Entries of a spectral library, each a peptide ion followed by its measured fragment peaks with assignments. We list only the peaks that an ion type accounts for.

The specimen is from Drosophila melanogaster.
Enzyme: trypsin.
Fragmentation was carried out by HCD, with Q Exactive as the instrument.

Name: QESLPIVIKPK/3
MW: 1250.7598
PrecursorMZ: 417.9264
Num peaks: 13
101.0713 21 a1+
102.0552 11 E immonium
129.1022 100 y1-H2O+
130.0863 55 y1-NH3+
147.1127 51 y1+
226.1543 13 y2-H2O+
244.1652 51 y2+
372.2607 14 y3+
397.7783 11 y7++
440.2125 28 b4-H2O+
458.2229 10 b4+
485.3441 14 y4+
584.4117 28 y5+
Match confidence: high, 99%

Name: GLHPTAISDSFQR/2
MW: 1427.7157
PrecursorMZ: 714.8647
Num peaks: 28
101.0710 5 Q immonium
110.0713 100 H immonium
120.0805 4 F immonium
143.1177 3 a2+
158.0922 2 y1-NH3+
171.1119 4 b2+
175.1185 14 y1+
181.0960 3 int(PT-H2O)
199.1069 5 int(PT)
235.1187 18 int(HP)
252.1329 4 int(PTA-H2O)
270.1434 5 int(PTA)
280.1759 3 a3+
286.1505 3 y2-NH3+
290.1602 53 b3-H2O+
308.1706 53 b3+
432.2364 3 y3-H2O+
537.2764 27 y4+
561.2781 6 y10++
620.8049 9 y11-H2O++
629.8102 4 y11++
739.3354 10 y6+
852.4193 6 y7+
923.4560 9 y8+
1006.4920 5 y9-H2O+
1024.5005 13 y9+
1103.5392 11 y10-H2O+
1121.5555 96 y10+
Match confidence: high, 99%

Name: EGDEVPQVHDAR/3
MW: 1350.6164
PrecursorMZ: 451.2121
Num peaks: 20
101.0714 17 Q immonium
102.0556 47 a1+
110.0718 63 H immonium
169.0615 25 b2-H2O+
175.1190 35 y1+
246.1562 100 y2+
249.6238 12 y4++
284.0877 31 b3-H2O+
302.0984 11 b3+
325.1882 16 int(VPQ)
354.1839 13 y6-H2O++
354.6758 17 y6-NH3++
361.1827 17 y3+
411.7150 89 y7++
413.1307 13 b4-H2O+
498.2404 31 y4+
577.2753 18 int(PQVHD)
597.3098 57 y5+
725.3686 29 y6+
822.4213 33 y7+
Match confidence: high, 99%